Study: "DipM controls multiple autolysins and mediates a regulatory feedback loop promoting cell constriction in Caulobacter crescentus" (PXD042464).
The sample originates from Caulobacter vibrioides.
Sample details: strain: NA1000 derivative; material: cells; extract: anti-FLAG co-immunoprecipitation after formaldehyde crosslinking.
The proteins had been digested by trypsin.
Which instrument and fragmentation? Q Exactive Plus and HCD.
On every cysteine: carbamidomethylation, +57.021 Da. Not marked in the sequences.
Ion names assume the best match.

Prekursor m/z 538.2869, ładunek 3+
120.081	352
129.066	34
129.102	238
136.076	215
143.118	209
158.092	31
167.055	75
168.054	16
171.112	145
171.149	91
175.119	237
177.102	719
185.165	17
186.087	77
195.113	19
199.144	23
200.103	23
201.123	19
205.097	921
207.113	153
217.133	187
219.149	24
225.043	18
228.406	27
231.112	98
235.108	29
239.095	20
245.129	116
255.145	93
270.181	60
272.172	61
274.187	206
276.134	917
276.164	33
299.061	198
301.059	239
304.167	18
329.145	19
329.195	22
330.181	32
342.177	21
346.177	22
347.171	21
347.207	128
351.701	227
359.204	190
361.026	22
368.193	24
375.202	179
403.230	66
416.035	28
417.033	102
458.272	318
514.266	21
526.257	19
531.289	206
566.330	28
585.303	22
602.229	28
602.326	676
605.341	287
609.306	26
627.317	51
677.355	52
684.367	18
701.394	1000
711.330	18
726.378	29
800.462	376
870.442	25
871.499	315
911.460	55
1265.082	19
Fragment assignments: [(175.119, "y1"), (272.172, "y2"), (359.204, "y3"), (458.272, "y4"), (605.341, "y5"), (351.701, "y6++"), (235.108, "b2"), (627.317, "b5"), (726.378, "b6"), (911.460, "b8"), (158.092, "y1-NH3"), (255.145, "y2-NH3"), (342.177, "y3-NH3"), (870.442, "y8-NH3"), (346.177, "b3-NH3"), (609.306, "b5-H2O"), (207.113, "a2"), (120.081, "imm. F"), (136.076, "imm. Y")]
Leading candidate: AYKYTVGQPFVSPR
Estimated probability: 99%
PTMs: none
Error: -1.3 ppm
Bonds covered: 9 of 13
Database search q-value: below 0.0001
Source protein: Citrate synthase (CCNA_01983, A0A0H3C985)
Protein positions: 175-188
Measured neutral mass: 1611.839 Da
Likely interfering peptide: GFAVVAQEVR, 2+, precursor 538.30. Ions: b2 205.097, y2 274.187, b3 276.134, b4 375.202, y3 403.230, y4 531.289, y5 602.326, y6 701.394, y7 800.462, y8 871.499